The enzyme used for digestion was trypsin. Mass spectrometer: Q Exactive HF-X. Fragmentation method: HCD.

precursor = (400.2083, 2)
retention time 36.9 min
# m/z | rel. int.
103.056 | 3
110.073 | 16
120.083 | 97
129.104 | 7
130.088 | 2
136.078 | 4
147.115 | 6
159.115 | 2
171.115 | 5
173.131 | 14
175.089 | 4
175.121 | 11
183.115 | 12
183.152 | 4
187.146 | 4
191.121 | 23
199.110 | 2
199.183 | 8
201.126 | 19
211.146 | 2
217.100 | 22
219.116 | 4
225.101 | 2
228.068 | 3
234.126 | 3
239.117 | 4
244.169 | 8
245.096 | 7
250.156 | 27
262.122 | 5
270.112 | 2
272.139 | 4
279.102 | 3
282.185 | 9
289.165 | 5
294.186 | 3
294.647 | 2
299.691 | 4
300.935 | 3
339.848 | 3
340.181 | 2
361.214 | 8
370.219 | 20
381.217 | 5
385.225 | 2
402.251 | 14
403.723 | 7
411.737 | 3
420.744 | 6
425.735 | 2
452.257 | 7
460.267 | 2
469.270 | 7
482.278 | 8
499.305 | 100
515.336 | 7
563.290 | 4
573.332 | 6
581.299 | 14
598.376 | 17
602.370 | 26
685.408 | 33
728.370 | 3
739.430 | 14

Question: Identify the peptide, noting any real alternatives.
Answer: AFEASFK
Conf.: firm, 99%
Could also be: none found

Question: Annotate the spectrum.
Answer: 120.083 imm. F, 129.104 y(1)-H2O, 130.088 y(1)-NH3, 147.115 y(1), 191.121 a(2), 219.116 b(2), 294.186 y(2), 381.217 y(3), 452.257 y(4), 563.290 y(5)-H2O, 581.299 y(5), 728.370 y(6)
Likely also present: FNPTHSINIR, charge 3, m/z 400.22; its peaks: 175.121 y(1), 262.122 b(2), 402.251 y(3), 515.336 y(4), 602.370 y(5), 739.430 y(6)